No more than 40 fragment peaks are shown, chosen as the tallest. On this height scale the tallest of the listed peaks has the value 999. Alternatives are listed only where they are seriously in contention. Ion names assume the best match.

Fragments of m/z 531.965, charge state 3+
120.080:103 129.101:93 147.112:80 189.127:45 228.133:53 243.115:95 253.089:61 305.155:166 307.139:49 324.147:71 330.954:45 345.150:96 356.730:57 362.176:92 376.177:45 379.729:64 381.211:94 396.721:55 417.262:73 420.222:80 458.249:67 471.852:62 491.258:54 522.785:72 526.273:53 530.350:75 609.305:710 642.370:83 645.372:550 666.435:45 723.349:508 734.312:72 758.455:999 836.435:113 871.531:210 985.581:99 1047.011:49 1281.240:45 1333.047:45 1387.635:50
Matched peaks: 120.080 immonium F, 129.101 y1-H2O, 147.112 y1, 228.133 LN internal, 305.155 y5 2+, 362.176 y6 2+, 379.729 b6 2+, 381.211 y3, 417.262 b3, 530.350 b4, 609.305 y5, 645.372 b5, 723.349 y6, 758.455 b6, 836.435 y7, 871.531 b7, 985.581 b8
Best hit: RIFLDLLNPMFSK (near certain)
Calculated monoisotopic mass: 1592.8749 Da
Intensity explained: 75%
Backbone bonds with an ion: 8 of 12

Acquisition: Sample details: run type: standard. Note that fragmentation was by HCD. The peptides are synthetic standards.